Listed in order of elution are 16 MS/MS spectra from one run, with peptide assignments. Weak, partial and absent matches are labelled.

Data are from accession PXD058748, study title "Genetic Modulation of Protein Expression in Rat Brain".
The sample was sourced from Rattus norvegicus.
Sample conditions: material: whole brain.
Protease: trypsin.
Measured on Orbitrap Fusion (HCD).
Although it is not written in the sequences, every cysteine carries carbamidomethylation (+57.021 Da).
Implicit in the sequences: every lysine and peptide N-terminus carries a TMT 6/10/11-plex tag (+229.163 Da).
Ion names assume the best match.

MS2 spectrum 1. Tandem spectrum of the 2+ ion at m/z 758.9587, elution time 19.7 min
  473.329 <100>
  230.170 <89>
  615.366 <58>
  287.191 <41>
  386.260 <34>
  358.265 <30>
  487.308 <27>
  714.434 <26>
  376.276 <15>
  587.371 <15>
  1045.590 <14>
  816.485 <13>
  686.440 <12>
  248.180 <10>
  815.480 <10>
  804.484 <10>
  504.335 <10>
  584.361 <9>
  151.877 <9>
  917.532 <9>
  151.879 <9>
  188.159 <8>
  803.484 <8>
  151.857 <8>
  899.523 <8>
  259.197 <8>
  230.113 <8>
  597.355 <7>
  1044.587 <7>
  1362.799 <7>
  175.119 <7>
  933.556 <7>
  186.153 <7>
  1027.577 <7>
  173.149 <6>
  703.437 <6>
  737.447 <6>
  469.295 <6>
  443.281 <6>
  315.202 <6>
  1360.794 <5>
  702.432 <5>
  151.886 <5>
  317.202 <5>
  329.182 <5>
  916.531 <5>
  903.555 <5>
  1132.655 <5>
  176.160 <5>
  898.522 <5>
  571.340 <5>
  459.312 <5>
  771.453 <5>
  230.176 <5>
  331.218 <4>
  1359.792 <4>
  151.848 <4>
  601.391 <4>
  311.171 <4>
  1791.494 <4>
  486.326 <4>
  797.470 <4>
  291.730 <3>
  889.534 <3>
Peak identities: y1 (376.28), y2 (473.33), y3 (601.39), y4 (702.43), y5 (803.48), b1 (287.19), b2 (386.26), b3 (487.31), b4 (615.37), b5 (714.43), b6 (815.48), b7 (916.53), b8 (1044.59), y3-NH3 (584.36), b3-H2O (469.30), b4-H2O (597.36), b6-H2O (797.47), b7-H2O (898.52), a1 (259.20), a2 (358.27), a3 (459.31), a4 (587.37), a5 (686.44), int TQ (230.11), int VTQ-H2O (311.17), int VTQ (329.18), intact tag (230.17)
Interpretation: GVTQVTTQPK
Posterior probability: 99%
Could also be: none
PTMs: only the fixed ones; Calculated mass: 1515.9026 Da; Intensity explained: 69%

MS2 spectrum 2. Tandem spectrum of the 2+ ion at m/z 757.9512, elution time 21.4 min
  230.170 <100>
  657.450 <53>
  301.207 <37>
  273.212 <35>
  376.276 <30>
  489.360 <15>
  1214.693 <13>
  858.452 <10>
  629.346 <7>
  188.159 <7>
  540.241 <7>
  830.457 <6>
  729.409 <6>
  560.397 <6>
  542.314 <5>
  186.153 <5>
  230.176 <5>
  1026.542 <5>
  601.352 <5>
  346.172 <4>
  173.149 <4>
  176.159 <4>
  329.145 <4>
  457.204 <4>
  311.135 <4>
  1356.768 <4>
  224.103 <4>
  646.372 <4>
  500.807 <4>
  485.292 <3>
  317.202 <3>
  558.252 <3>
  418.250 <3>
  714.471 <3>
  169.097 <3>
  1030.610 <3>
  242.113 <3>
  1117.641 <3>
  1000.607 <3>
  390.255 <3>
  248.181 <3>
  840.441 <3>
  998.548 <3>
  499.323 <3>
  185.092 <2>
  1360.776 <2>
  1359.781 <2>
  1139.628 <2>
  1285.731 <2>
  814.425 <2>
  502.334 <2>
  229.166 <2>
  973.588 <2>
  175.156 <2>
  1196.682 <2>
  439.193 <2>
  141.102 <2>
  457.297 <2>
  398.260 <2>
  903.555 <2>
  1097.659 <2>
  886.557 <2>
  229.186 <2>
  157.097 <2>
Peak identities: y1 (376.28), y2 (489.36), y3 (560.40), y4 (657.45), y6 (886.56), y7 (973.59), y8 (1030.61), y9 (1117.64), y10 (1214.69), b1 (301.21), b2 (398.26), b3 (485.29), b4 (542.31), b5 (629.35), b7 (858.45), b9 (1026.54), b10 (1139.63), y10-H2O (1196.68), b7-H2O (840.44), a1 (273.21), a3 (457.30), a5 (601.35), a7 (830.46), a9 (998.55), int PA-CO (141.10), int PS-CO (157.10), int PA (169.10), int PS (185.09), int PSG-H2O (224.10), int PSG (242.11), int PSGS (329.15), int PSGSQ (457.20), int PSGSQT (558.25), intact tag (230.17)
Interpretation: APSGSQTPALK
Posterior probability: 99%
Could also be: none
PTMs: only the fixed ones; Calculated mass: 1513.8870 Da; Intensity explained: 79%

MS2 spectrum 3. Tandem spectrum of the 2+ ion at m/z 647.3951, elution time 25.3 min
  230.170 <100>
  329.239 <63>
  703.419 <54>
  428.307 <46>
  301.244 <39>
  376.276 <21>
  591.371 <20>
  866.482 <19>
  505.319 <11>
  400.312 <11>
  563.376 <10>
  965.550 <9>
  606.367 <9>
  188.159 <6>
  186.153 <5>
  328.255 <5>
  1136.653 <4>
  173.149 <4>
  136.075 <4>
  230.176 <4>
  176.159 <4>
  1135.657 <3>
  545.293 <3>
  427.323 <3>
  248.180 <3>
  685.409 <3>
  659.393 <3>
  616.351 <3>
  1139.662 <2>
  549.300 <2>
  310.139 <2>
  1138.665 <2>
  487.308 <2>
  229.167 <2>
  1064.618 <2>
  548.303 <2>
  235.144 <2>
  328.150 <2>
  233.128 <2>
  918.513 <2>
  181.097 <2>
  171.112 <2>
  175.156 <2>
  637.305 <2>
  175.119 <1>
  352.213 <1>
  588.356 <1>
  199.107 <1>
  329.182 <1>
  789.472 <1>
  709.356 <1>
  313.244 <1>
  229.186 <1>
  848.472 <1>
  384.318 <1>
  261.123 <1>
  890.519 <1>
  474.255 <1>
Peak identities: y1 (376.28), y2 (505.32), y3 (606.37), y4 (703.42), y4++ (352.21), y5 (866.48), y6 (965.55), b1 (329.24), b2 (428.31), b3 (591.37), b5 (789.47), b6 (918.51), y2-H2O (487.31), y3-H2O (588.36), y4-H2O (685.41), y5-H2O (848.47), a1 (301.24), a2 (400.31), a3 (563.38), a6 (890.52), int PT-CO (171.11), int PT-H2O (181.10), int PT (199.11), int YP-CO (233.13), int YP (261.12), int PTE-H2O (310.14), int PTE (328.15), Imm-Y (136.08), intact tag (230.17)
Interpretation: VVYPTEK
Posterior probability: 99%
Could also be: none
PTMs: only the fixed ones; Calculated mass: 1292.7746 Da; Intensity explained: 85%

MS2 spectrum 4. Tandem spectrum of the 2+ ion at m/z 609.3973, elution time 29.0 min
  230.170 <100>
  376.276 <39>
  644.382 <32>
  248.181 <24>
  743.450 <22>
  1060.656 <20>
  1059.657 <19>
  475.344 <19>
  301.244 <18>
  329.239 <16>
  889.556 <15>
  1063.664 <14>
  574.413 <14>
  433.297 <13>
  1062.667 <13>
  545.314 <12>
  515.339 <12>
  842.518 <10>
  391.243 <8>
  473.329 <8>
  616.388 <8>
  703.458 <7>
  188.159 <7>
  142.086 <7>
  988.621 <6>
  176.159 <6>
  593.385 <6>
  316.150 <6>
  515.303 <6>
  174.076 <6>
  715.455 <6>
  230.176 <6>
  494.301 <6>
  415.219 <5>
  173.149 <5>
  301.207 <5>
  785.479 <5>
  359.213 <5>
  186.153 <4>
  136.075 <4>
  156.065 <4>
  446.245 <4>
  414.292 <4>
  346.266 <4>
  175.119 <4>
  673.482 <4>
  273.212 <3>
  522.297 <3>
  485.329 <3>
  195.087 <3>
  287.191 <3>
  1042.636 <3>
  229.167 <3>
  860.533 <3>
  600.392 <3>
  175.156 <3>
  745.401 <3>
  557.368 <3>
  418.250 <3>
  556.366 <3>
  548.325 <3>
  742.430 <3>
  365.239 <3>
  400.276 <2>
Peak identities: y1 (376.28), y2 (475.34), y3 (574.41), y4 (673.48), y6 (889.56), b1 (329.24), b3 (545.31), b4 (644.38), b5 (743.45), b6 (842.52), a1 (301.24), a4 (616.39), a5 (715.46), p-H2O++ (600.39), int TDV (316.15), int TDVV (415.22), intact tag (230.17)
Interpretation: VTDVVVK
Posterior probability: 95%
Could also be: none
PTMs: only the fixed ones; Calculated mass: 1216.7797 Da; Intensity explained: 53%

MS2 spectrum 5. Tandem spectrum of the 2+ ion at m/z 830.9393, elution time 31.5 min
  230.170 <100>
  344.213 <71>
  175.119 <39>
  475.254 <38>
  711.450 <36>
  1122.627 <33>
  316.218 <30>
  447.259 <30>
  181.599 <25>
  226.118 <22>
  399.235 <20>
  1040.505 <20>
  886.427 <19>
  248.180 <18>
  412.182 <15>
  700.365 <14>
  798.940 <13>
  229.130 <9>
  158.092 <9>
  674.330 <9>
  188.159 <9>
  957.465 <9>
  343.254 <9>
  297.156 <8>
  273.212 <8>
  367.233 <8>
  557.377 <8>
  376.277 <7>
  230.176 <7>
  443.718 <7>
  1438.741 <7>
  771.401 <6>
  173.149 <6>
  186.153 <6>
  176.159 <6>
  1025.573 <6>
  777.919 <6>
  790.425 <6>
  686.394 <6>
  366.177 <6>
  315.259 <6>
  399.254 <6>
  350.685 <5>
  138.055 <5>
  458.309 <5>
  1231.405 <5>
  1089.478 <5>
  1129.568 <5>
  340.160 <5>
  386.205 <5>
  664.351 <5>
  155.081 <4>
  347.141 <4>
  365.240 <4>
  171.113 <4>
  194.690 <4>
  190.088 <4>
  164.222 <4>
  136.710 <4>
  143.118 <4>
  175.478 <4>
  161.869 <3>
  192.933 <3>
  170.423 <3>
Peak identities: y1 (175.12), y4 (458.31), y5 (557.38), b1 (344.21), b2 (475.25), b4 (700.37), b5 (771.40), b6 (886.43), b7 (957.47), y1-NH3 (158.09), y2-NH3 (229.13), y7-CH4SO (711.45), y10-CH4SO (1025.57), y11-CH4SO (1122.63), b8-CH4SO (1040.51), a1 (316.22), a2 (447.26), p-CH4SO++ (798.94), int PQA (297.16), int PQAD (412.18), intact tag (230.17)
Interpretation: NMPQADAM(ox)VLVAR
Posterior probability: 99%
Could also be: none
PTMs: oxidation on M8; Calculated mass: 1659.8639 Da; Intensity explained: 64%

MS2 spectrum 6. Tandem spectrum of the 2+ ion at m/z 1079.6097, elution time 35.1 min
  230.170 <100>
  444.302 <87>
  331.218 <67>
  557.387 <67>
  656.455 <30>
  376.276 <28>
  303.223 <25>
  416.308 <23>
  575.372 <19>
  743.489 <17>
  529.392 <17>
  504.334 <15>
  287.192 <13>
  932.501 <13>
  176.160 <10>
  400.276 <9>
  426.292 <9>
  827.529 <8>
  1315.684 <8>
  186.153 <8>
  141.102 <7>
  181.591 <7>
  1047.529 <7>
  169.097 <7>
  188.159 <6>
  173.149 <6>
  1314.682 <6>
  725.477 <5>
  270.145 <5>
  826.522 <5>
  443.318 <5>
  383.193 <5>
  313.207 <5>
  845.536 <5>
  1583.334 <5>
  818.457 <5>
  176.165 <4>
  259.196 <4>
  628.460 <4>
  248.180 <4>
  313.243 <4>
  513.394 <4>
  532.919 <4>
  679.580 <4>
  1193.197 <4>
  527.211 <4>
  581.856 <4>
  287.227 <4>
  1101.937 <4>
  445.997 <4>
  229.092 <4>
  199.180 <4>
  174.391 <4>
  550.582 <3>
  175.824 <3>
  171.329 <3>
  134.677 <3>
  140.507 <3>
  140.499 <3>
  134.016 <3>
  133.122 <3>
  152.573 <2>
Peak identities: y1 (376.28), y2 (504.33), y3 (575.37), y5 (818.46), y6 (932.50), y7 (1047.53), y10 (1314.68), b1 (331.22), b2 (444.30), b3 (557.39), b4 (656.46), b5 (743.49), b2-H2O (426.29), b5-H2O (725.48), b6-H2O (826.52), a1 (303.22), a2 (416.31), a3 (529.39), a4 (628.46), int PA-CO (141.10), int PA (169.10), int NN (229.09), int TPA (270.15), int PAVD (383.19), intact tag (230.17), y10 isotope (1315.68)
Interpretation: TLLVSTPAVDNNEAQK
Posterior probability: 99%
Could also be: none
PTMs: only the fixed ones; Calculated mass: 2157.2047 Da; Intensity explained: 77%

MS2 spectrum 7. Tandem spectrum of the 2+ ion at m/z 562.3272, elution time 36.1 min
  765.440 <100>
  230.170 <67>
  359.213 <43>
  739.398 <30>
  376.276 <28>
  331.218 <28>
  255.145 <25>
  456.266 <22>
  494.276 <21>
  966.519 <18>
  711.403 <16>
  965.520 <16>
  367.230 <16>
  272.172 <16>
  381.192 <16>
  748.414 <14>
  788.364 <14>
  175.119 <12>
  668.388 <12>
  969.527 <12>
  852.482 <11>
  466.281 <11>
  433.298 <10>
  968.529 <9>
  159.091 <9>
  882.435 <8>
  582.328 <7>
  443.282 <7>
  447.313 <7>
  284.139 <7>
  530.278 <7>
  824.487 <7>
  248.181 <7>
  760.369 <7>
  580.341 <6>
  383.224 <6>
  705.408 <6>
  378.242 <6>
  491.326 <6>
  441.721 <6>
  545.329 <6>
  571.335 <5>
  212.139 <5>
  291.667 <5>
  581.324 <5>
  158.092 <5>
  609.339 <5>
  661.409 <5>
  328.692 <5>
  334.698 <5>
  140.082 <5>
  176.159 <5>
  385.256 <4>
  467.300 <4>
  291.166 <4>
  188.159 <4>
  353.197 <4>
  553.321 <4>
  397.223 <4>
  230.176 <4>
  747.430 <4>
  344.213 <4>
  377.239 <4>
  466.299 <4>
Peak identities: y1 (175.12), y2 (272.17), y3 (385.26), y4 (571.34), y5 (668.39), y5++ (334.70), y6 (765.44), y6++ (383.22), b1 (359.21), b2 (456.27), b3 (553.32), b4 (739.40), b5 (852.48), y1-NH3 (158.09), y2-NH3 (255.15), y6-NH3 (748.41), a1 (331.22), a4 (711.40), a5 (824.49), int PW (284.14), int PPW (381.19), int PWL (397.22), int PPWL (494.28), Imm-W (159.09), intact tag (230.17)
Interpretation: EPPWLPR
Posterior probability: 99%
Could also be: none
PTMs: only the fixed ones; Calculated mass: 1122.6389 Da; Intensity explained: 62%

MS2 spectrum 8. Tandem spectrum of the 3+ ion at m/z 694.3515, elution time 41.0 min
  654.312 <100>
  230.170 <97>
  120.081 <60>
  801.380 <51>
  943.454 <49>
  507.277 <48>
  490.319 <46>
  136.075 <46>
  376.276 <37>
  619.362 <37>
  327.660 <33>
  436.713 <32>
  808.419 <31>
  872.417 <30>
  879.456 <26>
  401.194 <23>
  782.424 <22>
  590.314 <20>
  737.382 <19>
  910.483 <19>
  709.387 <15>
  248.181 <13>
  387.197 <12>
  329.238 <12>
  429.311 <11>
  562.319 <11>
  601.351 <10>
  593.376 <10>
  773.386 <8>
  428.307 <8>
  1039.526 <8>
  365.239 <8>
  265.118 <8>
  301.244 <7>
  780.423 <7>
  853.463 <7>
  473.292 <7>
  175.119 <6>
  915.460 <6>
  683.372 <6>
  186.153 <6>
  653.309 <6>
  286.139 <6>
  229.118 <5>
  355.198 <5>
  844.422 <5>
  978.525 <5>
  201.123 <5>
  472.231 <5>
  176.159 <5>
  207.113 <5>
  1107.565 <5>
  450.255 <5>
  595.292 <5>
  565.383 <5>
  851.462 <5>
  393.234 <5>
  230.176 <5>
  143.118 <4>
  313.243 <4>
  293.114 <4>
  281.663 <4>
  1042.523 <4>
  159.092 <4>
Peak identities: y1 (376.28), y2 (490.32), y3 (619.36), y4 (782.42), y5 (853.46), y6 (910.48), y7 (1039.53), b1 (393.23), b2 (450.26), b3 (507.28), b4 (654.31), b5 (801.38), b6 (872.42), b7 (943.45), b8 (1042.52), y2-NH3 (473.29), y3-H2O (601.35), b4-CH4SO (590.31), b5-CH4SO (737.38), b6-CH4SO (808.42), b7-CH4SO (879.46), b8-CH4SO (978.53), b9-CH4SO (1107.57), a1 (365.24), a5 (773.39), a6 (844.42), a7 (915.46), int VE-CO (201.12), int VE (229.12), int YE-CO (265.12), int VEG (286.14), int YE (293.11), Imm-F (120.08), Imm-Y (136.08), intact tag (230.17)
Interpretation: YGGM(ox)FAAVEGAYENK
Posterior probability: 99%
Could also be: none
PTMs: oxidation on M4; Calculated mass: 2080.0341 Da; Intensity explained: 76%

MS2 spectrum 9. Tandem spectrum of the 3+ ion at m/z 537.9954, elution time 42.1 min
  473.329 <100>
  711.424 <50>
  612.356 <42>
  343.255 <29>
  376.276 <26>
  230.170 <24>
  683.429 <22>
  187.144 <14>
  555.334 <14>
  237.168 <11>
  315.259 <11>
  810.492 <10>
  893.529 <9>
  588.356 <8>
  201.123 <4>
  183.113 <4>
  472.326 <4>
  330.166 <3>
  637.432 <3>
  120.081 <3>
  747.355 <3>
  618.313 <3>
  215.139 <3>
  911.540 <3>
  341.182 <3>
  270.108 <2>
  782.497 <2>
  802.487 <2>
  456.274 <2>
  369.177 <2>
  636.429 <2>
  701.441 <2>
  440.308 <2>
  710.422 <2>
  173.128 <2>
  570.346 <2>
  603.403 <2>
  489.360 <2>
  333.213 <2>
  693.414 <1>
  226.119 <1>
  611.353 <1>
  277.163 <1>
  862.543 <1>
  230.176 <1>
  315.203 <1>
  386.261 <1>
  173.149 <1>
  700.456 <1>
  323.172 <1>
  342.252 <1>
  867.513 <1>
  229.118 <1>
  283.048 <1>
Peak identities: y1 (376.28), y2 (473.33), y2++ (237.17), y3 (588.36), y4 (701.44), y5 (802.49), b1 (343.26), b2 (440.31), b3 (555.33), b4 (612.36), b5 (711.42), b6 (810.49), b7 (911.54), y3-H2O (570.35), y4-H2O (683.43), b5-H2O (693.41), b7-H2O (893.53), a1 (315.26), a6 (782.50), int VT-CO (173.13), int VT-H2O (183.11), int TL-CO (187.14), int VT (201.12), int TL (215.14), int LD (229.12), int PDG (270.11), int TLD (330.17), int PDGV (369.18), intact tag (230.17)
Interpretation: IPDGVVTLDPK
Posterior probability: 99%
Could also be: none
PTMs: only the fixed ones; Calculated mass: 1610.9649 Da; Intensity explained: 90%

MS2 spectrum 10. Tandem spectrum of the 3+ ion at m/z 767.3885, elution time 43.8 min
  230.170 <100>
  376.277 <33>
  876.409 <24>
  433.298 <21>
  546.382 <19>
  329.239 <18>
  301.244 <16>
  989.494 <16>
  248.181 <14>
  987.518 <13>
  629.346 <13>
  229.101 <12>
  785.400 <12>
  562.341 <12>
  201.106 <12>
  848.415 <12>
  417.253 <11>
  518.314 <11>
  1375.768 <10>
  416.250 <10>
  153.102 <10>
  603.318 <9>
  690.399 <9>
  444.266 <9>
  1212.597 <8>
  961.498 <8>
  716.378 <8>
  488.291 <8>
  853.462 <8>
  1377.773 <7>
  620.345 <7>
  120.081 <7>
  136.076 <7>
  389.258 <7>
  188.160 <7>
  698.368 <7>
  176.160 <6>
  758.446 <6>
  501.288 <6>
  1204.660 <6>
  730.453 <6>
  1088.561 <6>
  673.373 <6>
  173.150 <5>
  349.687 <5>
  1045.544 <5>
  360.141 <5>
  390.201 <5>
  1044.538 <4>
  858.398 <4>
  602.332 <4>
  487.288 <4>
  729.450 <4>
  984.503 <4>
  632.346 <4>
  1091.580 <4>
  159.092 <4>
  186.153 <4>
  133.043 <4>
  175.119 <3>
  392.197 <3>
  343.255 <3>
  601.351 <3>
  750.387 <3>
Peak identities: y1 (376.28), y2 (433.30), y3 (562.34), y4 (690.40), y5 (853.46), y6 (984.50), y8 (1212.60), b1 (329.24), b2 (444.27), b3 (501.29), b4 (629.35), b5 (716.38), b6 (876.41), b7 (989.49), b8 (1088.56), y4-NH3 (673.37), b5-H2O (698.37), b6-H2O (858.40), a1 (301.24), a4 (601.35), a6 (848.42), a7 (961.50), int PMM (360.14), Imm-C(cam) (133.04), Imm-Y (136.08), intact tag (230.17)
Interpretation: VDGQSCLVPMMYQEGK
Posterior probability: 99%
Could also be: none
PTMs: only the fixed ones; Calculated mass: 2299.1416 Da; Intensity explained: 57%

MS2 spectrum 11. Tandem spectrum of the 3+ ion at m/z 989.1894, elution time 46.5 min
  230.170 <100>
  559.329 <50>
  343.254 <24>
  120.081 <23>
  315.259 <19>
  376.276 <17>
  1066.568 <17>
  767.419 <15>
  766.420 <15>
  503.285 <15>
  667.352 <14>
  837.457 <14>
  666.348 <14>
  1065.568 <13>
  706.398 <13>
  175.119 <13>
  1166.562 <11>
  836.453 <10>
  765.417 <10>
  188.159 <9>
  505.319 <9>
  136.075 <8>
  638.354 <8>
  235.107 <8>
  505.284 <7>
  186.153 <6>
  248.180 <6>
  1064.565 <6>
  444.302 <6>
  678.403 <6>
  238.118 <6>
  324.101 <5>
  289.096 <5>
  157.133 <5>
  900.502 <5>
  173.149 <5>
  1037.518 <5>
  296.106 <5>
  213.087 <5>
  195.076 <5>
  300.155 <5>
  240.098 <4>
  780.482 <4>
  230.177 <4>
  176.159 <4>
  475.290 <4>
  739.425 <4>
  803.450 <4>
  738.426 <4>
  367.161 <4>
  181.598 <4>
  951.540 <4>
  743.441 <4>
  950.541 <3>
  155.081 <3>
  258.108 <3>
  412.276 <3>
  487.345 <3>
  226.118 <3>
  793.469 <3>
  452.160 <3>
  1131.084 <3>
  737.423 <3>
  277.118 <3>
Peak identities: y1 (175.12), y8 (1037.52), y9 (1166.56), b1 (343.25), b2 (444.30), b3 (559.33), b4 (706.40), b5 (803.45), b6 (900.50), b9++ (743.44), b15++ (1064.57), a1 (315.26), a4 (678.40), int QYC (452.16), int PPIKD (780.48), Imm-F (120.08), Imm-Y (136.08), intact tag (230.17)
Interpretation: LTDFPPIKDQADEAQYCQLVR
Posterior probability: 99%
Could also be: none
PTMs: only the fixed ones; Calculated mass: 2964.5421 Da; Intensity explained: 49%

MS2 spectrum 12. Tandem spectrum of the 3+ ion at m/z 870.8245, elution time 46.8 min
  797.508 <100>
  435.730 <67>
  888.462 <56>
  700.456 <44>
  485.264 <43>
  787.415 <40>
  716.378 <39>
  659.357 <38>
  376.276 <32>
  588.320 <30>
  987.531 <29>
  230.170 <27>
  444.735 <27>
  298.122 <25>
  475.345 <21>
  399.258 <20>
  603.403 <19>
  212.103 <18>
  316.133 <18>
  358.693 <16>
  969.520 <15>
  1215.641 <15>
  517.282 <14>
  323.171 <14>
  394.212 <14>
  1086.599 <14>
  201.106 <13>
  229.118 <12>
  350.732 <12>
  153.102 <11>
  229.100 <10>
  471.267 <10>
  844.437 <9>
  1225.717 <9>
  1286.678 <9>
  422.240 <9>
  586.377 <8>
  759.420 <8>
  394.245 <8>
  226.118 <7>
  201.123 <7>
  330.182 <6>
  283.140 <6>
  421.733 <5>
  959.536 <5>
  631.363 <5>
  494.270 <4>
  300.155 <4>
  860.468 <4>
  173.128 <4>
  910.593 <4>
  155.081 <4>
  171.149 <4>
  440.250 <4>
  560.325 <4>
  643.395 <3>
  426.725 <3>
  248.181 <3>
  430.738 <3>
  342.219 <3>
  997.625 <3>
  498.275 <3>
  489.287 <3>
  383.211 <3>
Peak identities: y1 (376.28), y2 (475.35), y3 (603.40), y4 (700.46), y4++ (350.73), y5 (797.51), y5++ (399.26), y6 (910.59), y7 (997.63), y9 (1225.72), b3 (517.28), b4 (588.32), b5 (659.36), b6 (716.38), b7 (787.42), b8 (888.46), b9 (987.53), b10 (1086.60), b11 (1215.64), b12 (1286.68), y3-NH3 (586.38), y4-NH3++ (342.22), b9-H2O (969.52), a3 (489.29), a4 (560.33), a5 (631.36), a7 (759.42), a8 (860.47), a9 (959.54), int TV-CO (173.13), int PM-CO (201.11), int TV (201.12), int PQ (226.12), int PM (229.10), int VE (229.12), int PMS-H2O (298.12), int VEA (300.16), int PMS (316.13), int PPQ (323.17), int PPQV (422.24), intact tag (230.17)
Interpretation: GTEAAGATVVEAVPMSLPPQVK
Posterior probability: 99%
Could also be: none
PTMs: only the fixed ones; Calculated mass: 2609.4504 Da; Intensity explained: 73%

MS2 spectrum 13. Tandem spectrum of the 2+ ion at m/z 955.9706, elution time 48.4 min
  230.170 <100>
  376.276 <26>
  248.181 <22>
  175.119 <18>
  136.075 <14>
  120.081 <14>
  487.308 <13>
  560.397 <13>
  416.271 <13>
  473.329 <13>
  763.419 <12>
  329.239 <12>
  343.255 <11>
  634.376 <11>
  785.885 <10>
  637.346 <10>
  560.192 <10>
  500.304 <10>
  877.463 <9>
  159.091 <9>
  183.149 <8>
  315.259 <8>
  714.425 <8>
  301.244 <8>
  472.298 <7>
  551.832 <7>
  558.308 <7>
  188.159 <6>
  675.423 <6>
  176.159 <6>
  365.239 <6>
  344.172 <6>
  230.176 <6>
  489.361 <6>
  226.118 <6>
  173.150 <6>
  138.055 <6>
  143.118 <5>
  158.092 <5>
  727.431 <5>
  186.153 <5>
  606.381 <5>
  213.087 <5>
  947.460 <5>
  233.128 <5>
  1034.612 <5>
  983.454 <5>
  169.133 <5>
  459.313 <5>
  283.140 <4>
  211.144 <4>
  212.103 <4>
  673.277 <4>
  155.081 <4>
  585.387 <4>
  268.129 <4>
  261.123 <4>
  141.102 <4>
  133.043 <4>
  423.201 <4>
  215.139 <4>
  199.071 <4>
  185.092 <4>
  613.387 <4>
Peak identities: y1 (175.12), y4 (637.35), b1 (343.26), b2 (472.30), b3 (585.39), b4 (714.43), y1-NH3 (158.09), y2-NH3 (344.17), a1 (315.26), p-NH3++ (947.46), Imm-Y (136.08), Imm-W (159.09), intact tag (230.17)
Interpretation: IELESEDNDYLWR
Posterior probability: 99%
Could also be: none
PTMs: only the fixed ones; Calculated mass: 1909.9261 Da; Intensity explained: 35%

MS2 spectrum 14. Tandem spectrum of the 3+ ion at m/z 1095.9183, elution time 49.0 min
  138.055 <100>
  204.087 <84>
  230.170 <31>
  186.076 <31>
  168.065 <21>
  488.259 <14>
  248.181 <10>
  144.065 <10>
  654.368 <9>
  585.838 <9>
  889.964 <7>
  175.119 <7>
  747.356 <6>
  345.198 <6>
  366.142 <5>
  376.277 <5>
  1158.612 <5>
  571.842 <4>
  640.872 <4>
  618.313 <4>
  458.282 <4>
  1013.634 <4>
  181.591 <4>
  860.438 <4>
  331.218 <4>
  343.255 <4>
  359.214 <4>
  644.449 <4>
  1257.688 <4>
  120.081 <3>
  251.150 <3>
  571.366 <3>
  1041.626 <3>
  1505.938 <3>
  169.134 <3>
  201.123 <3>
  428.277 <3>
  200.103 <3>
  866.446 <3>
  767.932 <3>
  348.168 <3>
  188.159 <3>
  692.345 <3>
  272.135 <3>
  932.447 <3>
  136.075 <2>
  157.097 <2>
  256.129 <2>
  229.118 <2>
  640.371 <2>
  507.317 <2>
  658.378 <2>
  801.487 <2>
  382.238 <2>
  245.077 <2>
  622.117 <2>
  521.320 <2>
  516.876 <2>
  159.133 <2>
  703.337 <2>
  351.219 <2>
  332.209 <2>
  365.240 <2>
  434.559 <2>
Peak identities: y1 (175.12), y4 (488.26), y8 (932.45), y10 (1158.61), y11 (1257.69), b2 (644.45), b4++ (428.28), b5 (1041.63), b5++ (521.32), b6++ (585.84), b7++ (654.37), b9++ (767.93), b11++ (889.96), y2-NH3 (272.14), a5 (1013.63), intact tag (230.17)
Interpretation: GKPNWEHLNEDLHVLITVEDAQNR
Posterior probability: 90%
Could also be: none
PTMs: only the fixed ones; Calculated mass: 3284.7308 Da; Intensity explained: 22%

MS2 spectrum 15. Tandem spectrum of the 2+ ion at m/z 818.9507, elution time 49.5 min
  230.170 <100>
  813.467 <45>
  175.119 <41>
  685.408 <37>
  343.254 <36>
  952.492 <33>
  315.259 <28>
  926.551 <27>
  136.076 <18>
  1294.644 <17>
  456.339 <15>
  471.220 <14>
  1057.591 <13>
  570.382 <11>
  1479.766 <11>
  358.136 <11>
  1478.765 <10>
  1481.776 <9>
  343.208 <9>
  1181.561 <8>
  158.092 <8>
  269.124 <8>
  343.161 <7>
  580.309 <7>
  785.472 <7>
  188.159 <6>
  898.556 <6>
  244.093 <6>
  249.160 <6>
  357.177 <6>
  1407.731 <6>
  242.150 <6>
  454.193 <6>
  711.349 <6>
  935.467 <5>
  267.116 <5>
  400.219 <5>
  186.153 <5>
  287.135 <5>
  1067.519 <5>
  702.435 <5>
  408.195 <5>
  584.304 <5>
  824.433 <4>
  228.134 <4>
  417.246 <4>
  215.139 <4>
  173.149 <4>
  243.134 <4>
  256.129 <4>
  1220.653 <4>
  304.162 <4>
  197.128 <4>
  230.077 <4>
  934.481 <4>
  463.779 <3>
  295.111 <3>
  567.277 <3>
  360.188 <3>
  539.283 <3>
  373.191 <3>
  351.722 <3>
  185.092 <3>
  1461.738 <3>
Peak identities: y1 (175.12), y2 (304.16), y3 (417.25), y4 (580.31), y5 (711.35), y6 (824.43), y7 (952.49), y8 (1067.52), y9 (1181.56), y10 (1294.64), b1 (343.25), b2 (456.34), b3 (570.38), b4 (685.41), b5 (813.47), b6 (926.55), b7 (1057.59), b8 (1220.65), y1-NH3 (158.09), y2-NH3 (287.14), y3-NH3 (400.22), y7-H2O (934.48), y7-NH3 (935.47), a1 (315.26), a5 (785.47), a6 (898.56), int LE-CO (215.14), int LN (228.13), int ND (230.08), int QL (242.15), int LE (243.13), int DQ (244.09), int MY-CO (267.12), int MY (295.11), int LND (343.16), int DQL (357.18), int NDQ (358.14), int QLM (373.19), int LMY (408.20), int LNDQ (471.22), Imm-Y (136.08), intact tag (230.17)
Interpretation: ILNDQLMYLER
Posterior probability: 99%
Could also be: none
PTMs: only the fixed ones; Calculated mass: 1635.8857 Da; Intensity explained: 83%

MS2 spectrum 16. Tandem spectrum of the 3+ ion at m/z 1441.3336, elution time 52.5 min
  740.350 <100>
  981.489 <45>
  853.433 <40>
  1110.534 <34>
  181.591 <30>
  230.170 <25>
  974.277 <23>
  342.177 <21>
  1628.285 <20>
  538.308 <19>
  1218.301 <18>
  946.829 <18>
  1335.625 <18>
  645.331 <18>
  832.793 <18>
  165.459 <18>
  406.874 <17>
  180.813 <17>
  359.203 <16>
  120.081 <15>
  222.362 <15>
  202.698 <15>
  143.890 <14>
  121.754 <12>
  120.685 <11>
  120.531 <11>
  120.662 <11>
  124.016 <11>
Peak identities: y3 (359.20), y6 (645.33), b4 (740.35), b5 (853.43), b6 (981.49), b7 (1110.53), y3-NH3 (342.18), Imm-F (120.08), intact tag (230.17)
Interpretation: MYTDIQEPM(ox)LNAAQEQFGGNPFATVGSSSSSGEGTQPSR
Posterior probability: 60%
Could also be: none